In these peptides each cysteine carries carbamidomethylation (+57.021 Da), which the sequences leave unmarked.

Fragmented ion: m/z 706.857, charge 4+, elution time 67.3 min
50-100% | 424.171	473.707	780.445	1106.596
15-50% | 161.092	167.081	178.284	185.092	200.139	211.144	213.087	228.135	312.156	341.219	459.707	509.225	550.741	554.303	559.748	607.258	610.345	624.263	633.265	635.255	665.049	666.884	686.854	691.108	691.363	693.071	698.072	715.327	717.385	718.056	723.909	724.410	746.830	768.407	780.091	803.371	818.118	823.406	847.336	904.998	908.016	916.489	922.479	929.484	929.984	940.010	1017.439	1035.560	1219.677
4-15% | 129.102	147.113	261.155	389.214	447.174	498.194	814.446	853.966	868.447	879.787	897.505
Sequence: TSGHDHPDVATM[Oxidation]LNILALVYRDQNK
Confidence in the match: almost certain, 99%
Other contenders: n/a
Chemical formula: C121H194N36O40S; Backbone bonds with an ion: 17 of 24; Order taken from the database: T1-D5, P7-D8, Y20-D22
Annotation:
129.102: y1-H2O
147.113: y1
161.092: a2
185.092: int. PD-CO
200.139: int. LN-CO
213.087: int. PD
228.135: int. LN
261.155: y2
312.156: int. PDV
341.219: int. LNI
389.214: y3
424.171: b8(2+)
447.174: int. GHDH
473.707: b9(2+)
498.194: b5
509.225: b10(2+)
550.741: b11-H2O(2+)
559.748: b11(2+)
607.258: a6
610.345: y10(2+)
624.263: b12-H2O(2+)
633.265: b12(2+)
635.255: b6
666.884: y11(2+)
723.909: y12(2+)
724.410: y12(2+) M+1
746.830: b14(2+)
780.445: y13(2+)
803.371: b15(2+)
823.406: y6
847.336: b8
853.966: y14(2+)
908.016: y16-CH4SO(2+)
922.479: y7
940.010: y16(2+)
1017.439: b10
1035.560: y8
1106.596: y9
1219.677: y10

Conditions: Origin (species): Homo sapiens. For digestion, trypsin was used. Instrument | Orbitrap Fusion Lumos.